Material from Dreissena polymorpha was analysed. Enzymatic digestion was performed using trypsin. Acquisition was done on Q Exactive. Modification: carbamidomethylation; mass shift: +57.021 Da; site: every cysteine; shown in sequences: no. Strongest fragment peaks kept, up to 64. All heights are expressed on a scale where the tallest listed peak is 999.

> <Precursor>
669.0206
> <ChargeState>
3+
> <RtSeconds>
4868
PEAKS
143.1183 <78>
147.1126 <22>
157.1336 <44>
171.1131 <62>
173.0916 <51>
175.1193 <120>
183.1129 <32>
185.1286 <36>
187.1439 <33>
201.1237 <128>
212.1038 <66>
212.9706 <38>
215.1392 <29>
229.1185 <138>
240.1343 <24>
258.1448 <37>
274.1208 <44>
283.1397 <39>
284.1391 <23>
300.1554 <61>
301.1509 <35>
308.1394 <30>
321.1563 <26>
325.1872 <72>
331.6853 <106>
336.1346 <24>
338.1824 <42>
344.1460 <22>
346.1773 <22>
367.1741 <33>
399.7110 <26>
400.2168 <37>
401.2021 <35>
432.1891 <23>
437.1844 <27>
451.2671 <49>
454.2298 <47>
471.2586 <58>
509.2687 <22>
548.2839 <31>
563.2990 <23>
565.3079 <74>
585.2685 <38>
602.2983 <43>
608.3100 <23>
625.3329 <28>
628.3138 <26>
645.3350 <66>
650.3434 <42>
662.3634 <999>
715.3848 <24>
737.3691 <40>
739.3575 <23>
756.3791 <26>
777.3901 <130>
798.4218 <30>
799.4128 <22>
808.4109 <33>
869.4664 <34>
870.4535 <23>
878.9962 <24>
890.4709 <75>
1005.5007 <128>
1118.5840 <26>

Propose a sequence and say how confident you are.
AVEK[+43.0058]MITALDLDPNLYR, 90%

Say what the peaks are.
175.1193 -> y1; 338.1824 -> y2; 451.2671 -> y3; 565.3079 -> y4; 662.3634 -> y5; 331.6853 -> y5²⁺; 777.3901 -> y6; 890.4709 -> y7; 1005.5007 -> y8; 1118.5840 -> y9; 171.1131 -> b2; 300.1554 -> b3; 471.2586 -> b4; 602.2983 -> b5; 715.3848 -> b6; 321.1563 -> y2-NH3; 548.2839 -> y4-NH3; 645.3350 -> y5-NH3; 454.2298 -> b4-NH3; 585.2685 -> b5-NH3; 798.4218 -> b7-H2O; 399.7110 -> b7-H2O²⁺; 143.1183 -> a2; 157.1336 -> int. AL-CO; 173.0916 -> int. TA; 185.1286 -> int. AL; 187.1439 -> int. IT-CO; 201.1237 -> int. VE-CO; 212.1038 -> int. PN; 215.1392 -> int. IT; 229.1185 -> int. VE; 283.1397 -> int. EK[+43.0058]-H2O; 301.1509 -> int. EK[+43.0058]; 325.1872 -> int. PNL; 344.1460 -> int. DLD; 346.1773 -> int. MIT; 400.2168 -> int. VEK[+43.0058]; 401.2021 -> int. TALD; 432.1891 -> int. EK[+43.0058]M